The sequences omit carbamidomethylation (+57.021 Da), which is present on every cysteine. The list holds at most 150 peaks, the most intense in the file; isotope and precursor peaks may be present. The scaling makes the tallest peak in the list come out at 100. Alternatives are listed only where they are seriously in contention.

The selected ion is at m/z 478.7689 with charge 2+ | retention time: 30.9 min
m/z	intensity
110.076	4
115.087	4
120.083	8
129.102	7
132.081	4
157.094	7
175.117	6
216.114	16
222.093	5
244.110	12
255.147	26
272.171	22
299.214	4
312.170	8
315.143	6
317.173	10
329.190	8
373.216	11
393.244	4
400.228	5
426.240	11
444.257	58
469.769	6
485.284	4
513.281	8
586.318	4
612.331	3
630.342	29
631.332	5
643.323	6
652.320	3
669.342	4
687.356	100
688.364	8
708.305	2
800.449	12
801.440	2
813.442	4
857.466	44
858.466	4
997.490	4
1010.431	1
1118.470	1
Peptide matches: {"VGLGWATPR": "99%"}
Mods: none; Calculated mass: 955.5240 Da; Precursor error: -0.7 ppm; Share of listed intensity explained: 80%; Cleavages seen: 8 of 8; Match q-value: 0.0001
Assignments: {"129.102": "a2", "157.094": "b2", "175.117": "y1", "216.114": "internal-GW-CO", "244.110": "internal-GW", "255.147": "y2-NH3", "272.171": "y2", "315.143": "internal-GWA", "373.216": "y3", "426.240": "y4-H2O", "444.257": "y4", "469.769": "p-H2O++", "485.284": "a5", "513.281": "b5", "612.331": "y5-H2O", "630.342": "y5", "669.342": "y6-H2O", "687.356": "y6", "688.364": "y6 iso1", "800.449": "y7", "857.466": "y8", "858.466": "y8 iso1"}

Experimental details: Sample conditions: organism: Physcomitrella patens. Proteins were digested with trypsin. The measurements were made on TripleTOF 5600.